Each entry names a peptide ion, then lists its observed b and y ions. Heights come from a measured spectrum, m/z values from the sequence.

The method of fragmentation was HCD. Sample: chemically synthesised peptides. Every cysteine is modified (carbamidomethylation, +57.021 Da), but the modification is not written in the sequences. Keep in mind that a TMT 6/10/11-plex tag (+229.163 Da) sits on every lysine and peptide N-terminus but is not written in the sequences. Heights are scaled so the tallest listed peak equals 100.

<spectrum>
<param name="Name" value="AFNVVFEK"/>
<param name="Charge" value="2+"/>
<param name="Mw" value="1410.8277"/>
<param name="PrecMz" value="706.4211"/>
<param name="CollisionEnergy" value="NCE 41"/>
<mz>301.21 376.28 448.28 505.32 562.32 652.39 661.39 751.46 760.46 850.52 907.52 964.57 1036.57 1111.63</mz>
<intensity>63.0 48.0 35.0 25.0 100.0 51.0 67.0 33.0 40.0 9.0 11.0 9.0 7.0 8.0</intensity>
<annotation>"b(1)" "y(1)" "b(2)" "y(2)" "b(3)" "y(3)" "b(4)" "y(4)" "b(5)" "y(5)" "b(6)" "y(6)" "b(7)" "y(7)"</annotation>
</spectrum>

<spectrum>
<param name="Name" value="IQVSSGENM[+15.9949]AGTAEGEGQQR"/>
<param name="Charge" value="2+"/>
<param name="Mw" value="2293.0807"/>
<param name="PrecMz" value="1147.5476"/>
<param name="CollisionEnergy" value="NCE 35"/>
<mz>175.12 303.18 343.25 431.24 471.31 488.26 570.38 617.30 657.41 674.32 744.45 801.47 803.36 874.40 930.51 975.45 1032.47 1044.55 1103.51 1191.59 1250.54 1262.62 1319.65 1364.59 1420.69 1491.73 1550.65 1620.77 1637.68 1724.71 1806.84 1823.78 1951.84</mz>
<intensity>18.0 7.0 71.0 4.0 100.0 53.0 51.0 4.0 34.0 59.0 16.0 11.0 14.0 25.0 30.0 9.0 29.0 26.0 27.0 6.0 3.0 4.0 3.0 5.0 3.0 2.0 4.0 5.0 5.0 7.0 3.0 5.0 4.0</intensity>
<annotation>"y(1)" "y(2)" "b(1)" "y(3)" "b(2)" "y(4)" "b(3)" "y(5)" "b(4)" "y(6)" "b(5)" "b(6)" "y(7)" "y(8)" "b(7)" "y(9)" "y(10)" "b(8)" "y(11)" "b(9)" "y(12)" "b(10)" "b(11)" "y(13)" "b(12)" "b(13)" "y(15)" "b(14)" "y(16)" "y(17)" "b(16)" "y(18)" "y(19)"</annotation>
</spectrum>

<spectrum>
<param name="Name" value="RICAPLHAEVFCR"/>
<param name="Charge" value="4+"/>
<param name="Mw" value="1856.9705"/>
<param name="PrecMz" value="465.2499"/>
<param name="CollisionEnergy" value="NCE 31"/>
<mz>175.12 241.61 335.15 359.88 365.72 383.56 414.24 426.57 459.59 459.72 470.78 482.22 539.31 564.78 574.83 581.29 639.35 688.89 710.33 730.42 781.37 918.43 940.56</mz>
<intensity>5.0 1.0 4.0 26.0 7.0 10.0 17.0 20.0 5.0 5.0 100.0 18.0 17.0 2.0 2.0 25.0 5.0 1.0 28.0 2.0 28.0 2.0 7.0</intensity>
<annotation>"y(1)" "y(3)^2" "y(2)" "b(7)^3" "b(4)^2" "b(8)^3" "b(5)^2" "b(9)^3" "b(10)^3" "y(7)^2" "b(6)^2" "y(3)" "b(7)^2" "y(9)^2" "b(8)^2" "y(4)" "b(9)^2" "b(10)^2" "y(5)" "b(4)" "y(6)" "y(7)" "b(6)"</annotation>
</spectrum>